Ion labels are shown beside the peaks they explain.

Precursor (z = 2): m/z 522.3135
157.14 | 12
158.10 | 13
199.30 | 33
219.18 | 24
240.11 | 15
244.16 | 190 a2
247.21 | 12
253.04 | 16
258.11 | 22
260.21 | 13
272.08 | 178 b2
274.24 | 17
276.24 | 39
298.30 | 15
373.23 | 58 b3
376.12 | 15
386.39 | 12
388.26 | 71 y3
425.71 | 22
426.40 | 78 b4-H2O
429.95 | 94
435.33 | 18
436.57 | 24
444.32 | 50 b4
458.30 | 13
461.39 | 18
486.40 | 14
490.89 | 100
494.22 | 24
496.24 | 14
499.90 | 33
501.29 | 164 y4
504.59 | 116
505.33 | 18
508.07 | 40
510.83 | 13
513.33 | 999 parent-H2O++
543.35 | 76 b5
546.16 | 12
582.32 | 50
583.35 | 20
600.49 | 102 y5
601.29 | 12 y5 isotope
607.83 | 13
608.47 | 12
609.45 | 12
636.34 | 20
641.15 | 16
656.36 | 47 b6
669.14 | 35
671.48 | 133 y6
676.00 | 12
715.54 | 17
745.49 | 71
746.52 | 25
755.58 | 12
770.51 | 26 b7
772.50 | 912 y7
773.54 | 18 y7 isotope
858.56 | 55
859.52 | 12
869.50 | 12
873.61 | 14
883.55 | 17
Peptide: (+57.02)-TLTAVLNVR
How sure: 0.70
Measured neutral mass: 1042.612 Da

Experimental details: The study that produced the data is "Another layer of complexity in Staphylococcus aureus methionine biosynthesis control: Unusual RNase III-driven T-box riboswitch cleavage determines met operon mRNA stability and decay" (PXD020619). Origin (species): Staphylococcus aureus subsp. aureus str. Newman. Experimental condition: strain: Newman; material: cells; medium: chemically defined medium without methionine; treatment: methionine addition after methionine deprivation; dose: 10 mM methionine; time: 60 min after methionine addition; method: Orbitrap Elite, label-free. The proteins underwent trypsin digestion. The fragmentation method was CID. Fragment masses are of low resolution, good to about 0.5 m/z.